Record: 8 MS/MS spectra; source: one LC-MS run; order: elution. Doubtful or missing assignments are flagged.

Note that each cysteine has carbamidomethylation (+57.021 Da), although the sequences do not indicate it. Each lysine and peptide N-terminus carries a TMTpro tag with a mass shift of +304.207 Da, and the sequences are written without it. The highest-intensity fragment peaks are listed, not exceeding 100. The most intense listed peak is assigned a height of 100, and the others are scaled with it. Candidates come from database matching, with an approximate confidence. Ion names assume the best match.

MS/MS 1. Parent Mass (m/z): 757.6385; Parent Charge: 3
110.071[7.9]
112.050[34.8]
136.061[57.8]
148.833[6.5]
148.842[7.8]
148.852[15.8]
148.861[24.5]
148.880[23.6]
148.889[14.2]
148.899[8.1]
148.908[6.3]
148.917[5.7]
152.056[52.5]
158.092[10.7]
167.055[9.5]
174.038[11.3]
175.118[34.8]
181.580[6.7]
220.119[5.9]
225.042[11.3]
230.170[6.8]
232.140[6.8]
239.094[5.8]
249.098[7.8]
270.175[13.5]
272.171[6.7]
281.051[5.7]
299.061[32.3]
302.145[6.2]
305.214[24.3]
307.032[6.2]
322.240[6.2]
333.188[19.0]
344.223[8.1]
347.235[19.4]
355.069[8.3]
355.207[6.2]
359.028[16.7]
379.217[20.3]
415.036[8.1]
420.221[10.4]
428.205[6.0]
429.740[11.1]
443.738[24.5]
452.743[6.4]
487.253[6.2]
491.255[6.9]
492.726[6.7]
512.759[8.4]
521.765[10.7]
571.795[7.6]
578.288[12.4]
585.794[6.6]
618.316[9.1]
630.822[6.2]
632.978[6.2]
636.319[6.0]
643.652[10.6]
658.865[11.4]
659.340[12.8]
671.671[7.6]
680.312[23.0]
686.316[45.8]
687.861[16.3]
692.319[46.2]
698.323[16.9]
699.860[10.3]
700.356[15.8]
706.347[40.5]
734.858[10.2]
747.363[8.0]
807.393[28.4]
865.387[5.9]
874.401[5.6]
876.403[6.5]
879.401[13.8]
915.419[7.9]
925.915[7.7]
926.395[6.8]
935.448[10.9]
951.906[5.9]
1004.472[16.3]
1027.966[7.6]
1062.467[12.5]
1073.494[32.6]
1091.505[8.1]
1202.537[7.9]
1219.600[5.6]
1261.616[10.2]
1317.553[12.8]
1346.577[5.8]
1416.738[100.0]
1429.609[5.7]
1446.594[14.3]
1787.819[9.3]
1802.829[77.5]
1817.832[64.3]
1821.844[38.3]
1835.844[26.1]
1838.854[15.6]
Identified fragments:
m/z 175.12: y1
m/z 232.14: y2
m/z 420.22: y4
m/z 491.26: y5
m/z 578.29: y6
m/z 706.35: y8
m/z 807.39: y9
m/z 935.45: y10
m/z 158.09: y1-NH3
m/z 302.15: y3-NH3
m/z 1004.47: y11-H3PO4
m/z 1091.51: y12-H3PO4
m/z 428.21: b5-H3PO4++
m/z 492.73: b6-H3PO4++
m/z 305.21: tag ion
Proposed peptide: S[Phospho]RTGS[Phospho]ESS[Phospho]QTGASATSGR
How sure: tentative, 50%
Close rivals: SRT[Phospho]GS[Phospho]ESS[Phospho]QTGASATSGR (doubtful, 15%); S[Phospho]RT[Phospho]GSESS[Phospho]QTGASATSGR (doubtful, 10%); S[Phospho]RTGS[Phospho]ES[Phospho]SQTGASATSGR (doubtful, 5%)
From protein: Eukaryotic translation initiation factor 4B (Eif4b, Q8BGD9)

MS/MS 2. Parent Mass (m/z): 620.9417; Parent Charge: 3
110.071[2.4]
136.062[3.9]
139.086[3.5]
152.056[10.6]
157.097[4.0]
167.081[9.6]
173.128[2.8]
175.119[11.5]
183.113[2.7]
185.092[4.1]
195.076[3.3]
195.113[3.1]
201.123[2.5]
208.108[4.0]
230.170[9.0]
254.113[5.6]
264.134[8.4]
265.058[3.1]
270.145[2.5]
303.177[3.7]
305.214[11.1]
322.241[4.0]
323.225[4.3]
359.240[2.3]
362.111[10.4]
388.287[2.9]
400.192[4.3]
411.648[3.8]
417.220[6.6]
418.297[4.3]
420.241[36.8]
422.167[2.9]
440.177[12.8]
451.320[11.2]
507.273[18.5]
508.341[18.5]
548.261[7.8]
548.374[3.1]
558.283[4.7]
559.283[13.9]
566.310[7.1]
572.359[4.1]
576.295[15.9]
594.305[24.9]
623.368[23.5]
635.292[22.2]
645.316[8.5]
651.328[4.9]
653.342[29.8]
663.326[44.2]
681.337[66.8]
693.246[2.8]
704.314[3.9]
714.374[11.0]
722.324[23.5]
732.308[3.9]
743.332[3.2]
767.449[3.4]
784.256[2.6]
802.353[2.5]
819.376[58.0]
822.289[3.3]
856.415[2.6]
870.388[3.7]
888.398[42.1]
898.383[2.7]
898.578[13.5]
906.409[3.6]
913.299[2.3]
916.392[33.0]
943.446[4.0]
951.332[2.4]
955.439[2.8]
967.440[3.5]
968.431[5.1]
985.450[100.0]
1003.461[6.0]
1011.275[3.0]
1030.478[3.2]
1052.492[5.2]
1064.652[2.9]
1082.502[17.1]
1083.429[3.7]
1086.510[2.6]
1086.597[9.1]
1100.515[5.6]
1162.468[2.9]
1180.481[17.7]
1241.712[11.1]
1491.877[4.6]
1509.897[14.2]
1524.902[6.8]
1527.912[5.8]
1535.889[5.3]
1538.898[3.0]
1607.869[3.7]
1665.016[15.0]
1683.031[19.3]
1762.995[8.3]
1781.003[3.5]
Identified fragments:
m/z 175.12: y1
m/z 303.18: y2
m/z 417.22: y3
m/z 548.26: y4
m/z 635.29: y5
m/z 722.32: y6
m/z 819.38: y7
m/z 906.41: y8
m/z 1003.46: y9
m/z 1100.52: y10
m/z 420.24: b1
m/z 400.19: y3-NH3
m/z 704.31: y6-H2O
m/z 802.35: y7-NH3
m/z 888.40: y8-H2O
m/z 985.45: y9-H2O
m/z 1082.50: y10-H2O
m/z 576.30: b3-H3PO4
m/z 663.33: b4-H3PO4
m/z 305.21: tag ion
Proposed peptide: N[Deamidated]S[Phospho]SSPPSPSSMNQR
How sure: fairly confident, 90%
Close rivals: nothing close
PTMs: deamidation on N1 and phosphorylation on S2; Formula: C65[13C]7H119N20[15N]2O31PS; From protein: Interferon regulatory factor 2-binding protein 2 (Irf2bp2, E9Q1P8); Stretches of unproven order: S2-S4

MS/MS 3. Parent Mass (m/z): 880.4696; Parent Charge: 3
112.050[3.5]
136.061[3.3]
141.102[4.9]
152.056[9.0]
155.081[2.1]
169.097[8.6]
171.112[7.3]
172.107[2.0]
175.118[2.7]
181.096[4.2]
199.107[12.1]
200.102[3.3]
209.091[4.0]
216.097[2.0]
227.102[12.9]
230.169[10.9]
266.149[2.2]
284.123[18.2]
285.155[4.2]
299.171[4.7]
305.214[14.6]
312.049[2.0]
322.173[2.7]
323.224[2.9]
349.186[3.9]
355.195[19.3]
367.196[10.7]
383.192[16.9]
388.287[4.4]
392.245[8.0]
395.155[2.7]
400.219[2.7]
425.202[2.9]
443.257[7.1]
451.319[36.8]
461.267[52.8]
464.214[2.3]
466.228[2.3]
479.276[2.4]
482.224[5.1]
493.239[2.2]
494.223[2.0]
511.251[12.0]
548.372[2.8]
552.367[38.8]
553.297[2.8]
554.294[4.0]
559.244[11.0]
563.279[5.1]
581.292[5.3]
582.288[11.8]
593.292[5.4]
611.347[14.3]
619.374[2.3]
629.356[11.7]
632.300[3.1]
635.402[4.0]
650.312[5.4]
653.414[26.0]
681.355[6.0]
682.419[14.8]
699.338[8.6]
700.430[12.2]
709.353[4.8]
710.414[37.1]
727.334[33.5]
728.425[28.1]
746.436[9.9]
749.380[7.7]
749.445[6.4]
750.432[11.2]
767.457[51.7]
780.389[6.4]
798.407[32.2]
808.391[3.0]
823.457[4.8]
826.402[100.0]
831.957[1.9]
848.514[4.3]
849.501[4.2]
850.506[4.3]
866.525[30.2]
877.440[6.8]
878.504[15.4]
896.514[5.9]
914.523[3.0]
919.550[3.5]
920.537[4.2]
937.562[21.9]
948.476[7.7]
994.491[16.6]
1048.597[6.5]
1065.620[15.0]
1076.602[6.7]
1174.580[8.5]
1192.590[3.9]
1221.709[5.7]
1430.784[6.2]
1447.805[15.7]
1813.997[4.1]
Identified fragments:
m/z 451.32: y1
m/z 552.37: y2
m/z 653.41: y3
m/z 767.46: y4
m/z 866.53: y5
m/z 937.56: y6
m/z 1065.62: y7
m/z 1221.71: y9
m/z 1447.81: y11
m/z 823.46: y13++
m/z 1814.00: y15
m/z 392.25: b1
m/z 559.24: b2
m/z 727.33: b4
m/z 826.40: b5
m/z 994.49: b7
m/z 1192.59: b9
m/z 635.40: y3-H2O
m/z 749.45: y4-H2O
m/z 750.43: y4-NH3
m/z 848.51: y5-H2O
m/z 849.50: y5-NH3
m/z 919.55: y6-H2O
m/z 920.54: y6-NH3
m/z 1048.60: y7-NH3
m/z 1430.78: y11-NH3
m/z 461.27: b2-H3PO4
m/z 629.36: b4-H3PO4
m/z 728.43: b5-H3PO4
m/z 808.39: b5-H2O
m/z 896.51: b7-H3PO4
m/z 1174.58: b9-H2O
m/z 699.34: a4
m/z 798.41: a5
m/z 141.10: int PA-CO
m/z 169.10: int PA
m/z 171.11: int AV
m/z 172.11: int QA-CO
m/z 181.10: int PT-H2O
m/z 199.11: int PT
m/z 200.10: int QA
m/z 209.09: int PE-H2O
m/z 216.10: int NT
m/z 227.10: int PE
m/z 266.15: int PAP
m/z 284.12: int PEG
m/z 285.16: int GVQ
m/z 299.17: int VQA
m/z 367.20: int PAPT
m/z 383.19: int PEGV
m/z 425.20: int PTPE
m/z 482.22: int PTPEG
m/z 511.25: int PEGVQ
m/z 581.29: int PTPEGV
m/z 582.29: int PEGVQA
m/z 593.29: int PAPTPE
m/z 305.21: tag ion
m/z 850.51: y5-NH3 M+1
Proposed peptide: SS[Phospho]PAVPAPTPEGVQAVNTTK
How sure: confident, 99%
Close rivals: nothing close
PTMs: phosphorylation on S2; Formula: C100[13C]14H190N25[15N]4O39P; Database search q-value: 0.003; From protein: Treacle protein (Tcof1, O08784); Stretches of unproven order: P3-A4, P6-A7, P8-T9, P10-E11, G12-V13

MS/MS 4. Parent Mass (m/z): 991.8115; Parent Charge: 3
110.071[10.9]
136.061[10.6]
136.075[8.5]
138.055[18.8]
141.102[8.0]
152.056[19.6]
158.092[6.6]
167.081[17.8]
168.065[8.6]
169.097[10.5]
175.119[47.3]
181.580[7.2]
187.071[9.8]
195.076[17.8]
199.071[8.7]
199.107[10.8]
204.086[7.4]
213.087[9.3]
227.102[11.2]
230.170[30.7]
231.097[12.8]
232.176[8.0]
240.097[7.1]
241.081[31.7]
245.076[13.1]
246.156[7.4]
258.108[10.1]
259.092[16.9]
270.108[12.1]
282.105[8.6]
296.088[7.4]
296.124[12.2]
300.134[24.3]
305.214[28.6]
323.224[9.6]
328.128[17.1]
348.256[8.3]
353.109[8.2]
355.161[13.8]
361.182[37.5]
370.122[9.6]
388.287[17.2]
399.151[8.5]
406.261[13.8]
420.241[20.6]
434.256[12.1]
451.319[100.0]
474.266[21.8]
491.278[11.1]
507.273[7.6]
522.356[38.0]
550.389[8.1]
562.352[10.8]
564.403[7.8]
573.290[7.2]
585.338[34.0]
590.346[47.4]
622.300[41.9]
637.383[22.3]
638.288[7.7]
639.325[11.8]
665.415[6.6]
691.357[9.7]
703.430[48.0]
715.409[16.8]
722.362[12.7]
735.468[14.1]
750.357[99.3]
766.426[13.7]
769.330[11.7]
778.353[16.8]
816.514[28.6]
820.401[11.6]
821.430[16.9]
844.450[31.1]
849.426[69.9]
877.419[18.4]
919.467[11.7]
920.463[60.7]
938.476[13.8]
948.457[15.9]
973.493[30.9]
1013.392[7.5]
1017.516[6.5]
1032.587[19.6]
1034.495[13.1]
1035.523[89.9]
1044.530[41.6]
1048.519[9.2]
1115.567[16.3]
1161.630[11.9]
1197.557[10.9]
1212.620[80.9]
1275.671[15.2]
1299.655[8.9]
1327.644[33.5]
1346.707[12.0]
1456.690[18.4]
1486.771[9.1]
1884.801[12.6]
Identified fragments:
m/z 451.32: y1
m/z 522.36: y2
m/z 637.38: y3
m/z 766.43: y4
m/z 938.48: y6
m/z 1035.52: y7
m/z 434.26: b1
m/z 491.28: b2
m/z 590.35: b3
m/z 703.43: b4
m/z 816.51: b5
m/z 920.46: y6-H2O
m/z 1017.52: y7-H2O
m/z 573.29: y8-H2O++
m/z 1486.77: b12-H3PO4
m/z 406.26: a1
m/z 562.35: a3
m/z 258.11: int N[Deamidated]AA
m/z 270.11: int PGD
m/z 355.16: int PEQ
m/z 399.15: int PGDE
m/z 305.21: tag ion
Proposed peptide: EGVILT[Phospho]NEN[Deamidated]AASPEQPGDEDAK
How sure: tentative, 50%
Close rivals: EGVILT[Phospho]N[Deamidated]ENAASPEQPGDEDAK (doubtful, 35%)
From protein: RNA cytosine C(5)-methyltransferase NSUN2 (Nsun2, Q1HFZ0)

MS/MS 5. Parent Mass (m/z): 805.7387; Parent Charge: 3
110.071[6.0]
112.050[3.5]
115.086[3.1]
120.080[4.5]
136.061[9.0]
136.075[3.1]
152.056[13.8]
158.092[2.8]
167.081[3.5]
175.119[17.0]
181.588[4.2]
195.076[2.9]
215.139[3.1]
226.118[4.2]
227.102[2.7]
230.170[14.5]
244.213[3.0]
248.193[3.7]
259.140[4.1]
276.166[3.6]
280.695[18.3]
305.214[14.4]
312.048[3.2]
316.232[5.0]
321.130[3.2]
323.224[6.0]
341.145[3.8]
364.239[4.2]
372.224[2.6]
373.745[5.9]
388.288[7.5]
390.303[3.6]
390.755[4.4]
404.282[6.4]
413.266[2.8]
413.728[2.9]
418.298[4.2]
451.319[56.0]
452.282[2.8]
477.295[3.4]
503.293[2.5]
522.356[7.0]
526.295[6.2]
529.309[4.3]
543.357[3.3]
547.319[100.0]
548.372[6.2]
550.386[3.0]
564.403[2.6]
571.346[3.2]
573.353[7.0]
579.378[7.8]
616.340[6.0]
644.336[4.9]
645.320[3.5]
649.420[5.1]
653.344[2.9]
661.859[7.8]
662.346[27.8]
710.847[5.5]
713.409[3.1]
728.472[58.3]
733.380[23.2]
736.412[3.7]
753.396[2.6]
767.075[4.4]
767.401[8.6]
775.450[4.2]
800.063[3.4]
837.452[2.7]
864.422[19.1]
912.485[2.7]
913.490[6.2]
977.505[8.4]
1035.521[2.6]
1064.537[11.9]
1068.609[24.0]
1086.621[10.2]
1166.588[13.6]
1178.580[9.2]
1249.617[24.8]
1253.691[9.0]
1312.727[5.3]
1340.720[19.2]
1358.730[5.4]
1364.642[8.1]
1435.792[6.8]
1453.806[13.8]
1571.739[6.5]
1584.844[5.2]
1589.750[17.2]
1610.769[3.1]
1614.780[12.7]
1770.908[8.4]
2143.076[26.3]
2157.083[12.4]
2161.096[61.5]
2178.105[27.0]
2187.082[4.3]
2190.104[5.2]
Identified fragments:
m/z 175.12: y1
m/z 276.17: y2
m/z 404.28: b1
m/z 280.70: b2++
m/z 373.75: b4++
m/z 1086.62: b7
m/z 1358.73: b10
m/z 736.41: b11++
m/z 837.45: b13++
m/z 158.09: y1-NH3
m/z 259.14: y2-NH3
m/z 372.22: y3-NH3
m/z 529.31: y5-H3PO4
m/z 644.34: y6-H3PO4
m/z 1571.74: y15-H3PO4
m/z 543.36: b2-NH3
m/z 728.47: b4-H2O
m/z 413.27: b5-H2O++
m/z 477.30: b6-H2O++
m/z 1068.61: b7-H2O
m/z 1253.69: b9-H2O
m/z 1340.72: b10-H2O
m/z 1453.81: b11-H2O
m/z 1584.84: b12-H2O
m/z 1770.91: b14-H2O
m/z 800.06: precursor-NH3+++
m/z 341.15: int PQD
m/z 305.21: tag ion
Proposed peptide: VRVSPQDANSLMAN[Deamidated]GT[Phospho]LTR
How sure: leaning, 70%
Close rivals: VRVS[Phospho]PQDANSLMANGTLTR isolated at M+1 (doubtful, 20%)

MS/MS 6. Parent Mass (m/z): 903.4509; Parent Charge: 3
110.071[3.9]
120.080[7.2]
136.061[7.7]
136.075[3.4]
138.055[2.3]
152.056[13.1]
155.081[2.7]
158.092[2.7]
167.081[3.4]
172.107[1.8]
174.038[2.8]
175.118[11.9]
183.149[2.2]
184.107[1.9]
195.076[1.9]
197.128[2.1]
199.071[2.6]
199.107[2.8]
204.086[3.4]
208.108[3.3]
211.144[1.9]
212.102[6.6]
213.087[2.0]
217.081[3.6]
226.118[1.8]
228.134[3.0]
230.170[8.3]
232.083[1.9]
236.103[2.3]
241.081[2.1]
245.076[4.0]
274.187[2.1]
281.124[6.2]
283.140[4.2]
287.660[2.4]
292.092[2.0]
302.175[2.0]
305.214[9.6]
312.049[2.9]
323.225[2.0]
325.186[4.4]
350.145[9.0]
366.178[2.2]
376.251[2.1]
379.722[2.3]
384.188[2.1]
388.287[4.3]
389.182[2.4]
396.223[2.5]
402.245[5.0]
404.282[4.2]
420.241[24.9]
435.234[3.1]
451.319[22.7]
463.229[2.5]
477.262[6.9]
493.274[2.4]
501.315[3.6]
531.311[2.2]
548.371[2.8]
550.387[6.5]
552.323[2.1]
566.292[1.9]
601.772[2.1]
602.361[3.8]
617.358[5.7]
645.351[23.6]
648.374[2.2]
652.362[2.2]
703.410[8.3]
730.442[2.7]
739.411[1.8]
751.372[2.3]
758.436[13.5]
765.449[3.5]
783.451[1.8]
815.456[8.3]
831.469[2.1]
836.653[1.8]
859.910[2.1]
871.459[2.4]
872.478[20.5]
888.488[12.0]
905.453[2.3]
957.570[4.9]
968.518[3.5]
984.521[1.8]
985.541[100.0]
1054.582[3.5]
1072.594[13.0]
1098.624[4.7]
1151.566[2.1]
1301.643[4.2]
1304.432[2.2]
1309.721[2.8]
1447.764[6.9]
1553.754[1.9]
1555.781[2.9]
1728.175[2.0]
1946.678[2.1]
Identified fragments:
m/z 175.12: y1
m/z 274.19: y2
m/z 402.25: y3
m/z 501.32: y4
m/z 602.36: y5
m/z 703.41: y6
m/z 831.47: y7
m/z 888.49: y8
m/z 985.54: y9
m/z 493.27: y9++
m/z 1098.62: y10
m/z 1309.72: y12
m/z 420.24: b1
m/z 477.26: b2
m/z 645.35: b4
m/z 758.44: b5
m/z 815.46: b6
m/z 872.48: b7
m/z 158.09: y1-NH3
m/z 871.46: y8-NH3
m/z 968.52: y9-NH3
m/z 1054.58: b9-H3PO4
m/z 1301.64: b11-H3PO4
m/z 617.36: a4
m/z 730.44: a5
m/z 155.08: int GP
m/z 183.15: int LP-CO
m/z 184.11: int PN-CO
m/z 211.14: int LP
m/z 212.10: int PN
m/z 226.12: int GPA
m/z 228.13: int NL
m/z 283.14: int PGQ
m/z 325.19: int PNL
m/z 384.19: int PGQT
m/z 396.22: int LPGQ
m/z 305.21: tag ion
Proposed peptide: N[Deamidated]GPALGGLS[Phospho]CSPNLPGQTTVQVR
How sure: fairly confident, 90%
Close rivals: nothing close
PTMs: deamidation on N1 and phosphorylation on S9; Formula: C105[13C]7H188N31[15N]2O40PS; From protein: RNA-binding E3 ubiquitin-protein ligase MEX3C (Mex3c, Q05A36); Stretches of unproven order: P3-A4, L8-S11, P12-N13

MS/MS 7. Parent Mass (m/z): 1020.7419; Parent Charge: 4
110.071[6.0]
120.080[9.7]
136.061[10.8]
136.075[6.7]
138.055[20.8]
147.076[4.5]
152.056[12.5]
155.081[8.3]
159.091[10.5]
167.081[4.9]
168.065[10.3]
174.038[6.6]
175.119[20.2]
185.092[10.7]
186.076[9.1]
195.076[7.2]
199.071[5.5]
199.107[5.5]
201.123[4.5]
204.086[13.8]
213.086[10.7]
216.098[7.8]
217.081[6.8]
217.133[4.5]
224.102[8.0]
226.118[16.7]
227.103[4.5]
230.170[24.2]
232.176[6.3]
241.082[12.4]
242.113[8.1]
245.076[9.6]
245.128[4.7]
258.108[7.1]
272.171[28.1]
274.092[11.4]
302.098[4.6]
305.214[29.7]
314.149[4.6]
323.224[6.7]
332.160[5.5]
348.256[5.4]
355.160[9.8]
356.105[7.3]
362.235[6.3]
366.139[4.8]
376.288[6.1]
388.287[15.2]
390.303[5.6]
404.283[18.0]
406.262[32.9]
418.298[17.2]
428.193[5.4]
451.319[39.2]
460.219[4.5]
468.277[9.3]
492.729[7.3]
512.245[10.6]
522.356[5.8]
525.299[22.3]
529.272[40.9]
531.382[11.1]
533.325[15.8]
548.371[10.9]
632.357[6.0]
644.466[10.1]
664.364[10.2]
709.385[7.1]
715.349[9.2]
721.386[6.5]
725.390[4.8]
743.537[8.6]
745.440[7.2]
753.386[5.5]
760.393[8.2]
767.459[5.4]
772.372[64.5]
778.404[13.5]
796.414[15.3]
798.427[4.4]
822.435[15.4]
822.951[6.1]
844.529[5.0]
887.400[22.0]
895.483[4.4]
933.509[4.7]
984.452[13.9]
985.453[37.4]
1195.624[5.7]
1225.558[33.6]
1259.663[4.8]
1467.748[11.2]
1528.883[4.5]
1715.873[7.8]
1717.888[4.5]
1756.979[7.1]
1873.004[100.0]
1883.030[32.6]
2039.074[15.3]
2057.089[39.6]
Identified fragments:
m/z 175.12: y1
m/z 529.27: y4
m/z 715.35: y5
m/z 772.37: y6
m/z 887.40: y7
m/z 984.45: y8
m/z 492.73: y8++
m/z 1225.56: y11
m/z 406.26: b1
m/z 632.36: b3
m/z 745.44: b4
m/z 1756.98: b13
m/z 512.25: y4-NH3
m/z 224.10: int PGS-H2O
m/z 226.12: int APG
m/z 242.11: int PGS
m/z 314.15: int PFS-H2O
m/z 332.16: int PFS
m/z 355.16: int PEQ
m/z 460.22: int PFSQ
m/z 120.08: imm(F)
m/z 159.09: imm(W)
m/z 305.21: tag ion
m/z 985.45: y8 M+1
Proposed peptide: TPELLTSSRPEQLDPS[Phospho]PFSQTSAPGSPN[Deamidated]GWPQER isolated at M+1
How sure: fairly confident, 90%
Close rivals: nothing close
PTMs: phosphorylation on S16 and deamidation on N28; Formula: C168[13C]7H270N45[15N]2O63P; From protein: Tensin-2 (Tns2, Q8CGB6); Stretches of unproven order: P2-E3, L5-L13, D14-A23, P24-S26, P31-E33

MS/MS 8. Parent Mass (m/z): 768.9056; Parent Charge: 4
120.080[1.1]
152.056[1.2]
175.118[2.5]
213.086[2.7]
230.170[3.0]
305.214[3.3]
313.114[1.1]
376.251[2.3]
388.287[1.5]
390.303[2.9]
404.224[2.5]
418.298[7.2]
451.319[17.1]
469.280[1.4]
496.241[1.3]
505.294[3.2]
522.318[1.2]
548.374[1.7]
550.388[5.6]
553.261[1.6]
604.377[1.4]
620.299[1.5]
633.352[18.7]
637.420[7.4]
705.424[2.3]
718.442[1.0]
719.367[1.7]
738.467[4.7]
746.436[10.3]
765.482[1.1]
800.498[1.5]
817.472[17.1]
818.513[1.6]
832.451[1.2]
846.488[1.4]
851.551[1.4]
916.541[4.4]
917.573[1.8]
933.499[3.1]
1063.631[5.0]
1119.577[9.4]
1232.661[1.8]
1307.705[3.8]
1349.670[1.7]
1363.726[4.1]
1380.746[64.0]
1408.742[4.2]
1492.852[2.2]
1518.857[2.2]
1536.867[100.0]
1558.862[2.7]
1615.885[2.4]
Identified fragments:
m/z 451.32: y1
m/z 550.39: y2
m/z 637.42: y3
m/z 738.47: y4
m/z 851.55: y5
m/z 1063.63: y7
m/z 376.25: b1
m/z 505.29: b2
m/z 633.35: b3
m/z 746.44: b4
m/z 817.47: b5
m/z 916.54: b6
m/z 1558.86: y12-H3PO4
m/z 1615.89: y13-H3PO4
m/z 718.44: a4
m/z 305.21: tag ion
Proposed peptide: AEQLAVN[Deamidated]GASLGPSIS[Phospho]EPDLTSVK
How sure: fairly confident, 90%
Close rivals: nothing close
PTMs: deamidation on N7 and phosphorylation on S16; Formula: C118[13C]14H221N28[15N]4O48P; From protein: Tyrosine-protein phosphatase non-receptor type 14 (Ptpn14, Q62130); Stretches of unproven order: N7-E17, P18-D19

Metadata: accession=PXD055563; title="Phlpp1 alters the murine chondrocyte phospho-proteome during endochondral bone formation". The analysed material came from Mus musculus. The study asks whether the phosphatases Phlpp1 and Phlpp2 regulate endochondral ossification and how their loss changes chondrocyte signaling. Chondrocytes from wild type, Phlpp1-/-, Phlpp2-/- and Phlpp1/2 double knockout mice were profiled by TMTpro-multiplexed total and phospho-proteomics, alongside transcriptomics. The sample: material: chondrocytes; extract: phosphopeptide enriched (Fe-NTA); fraction: 07. Proteins were digested with trypsin. Measurements were performed with Orbitrap Fusion Lumos as the instrument.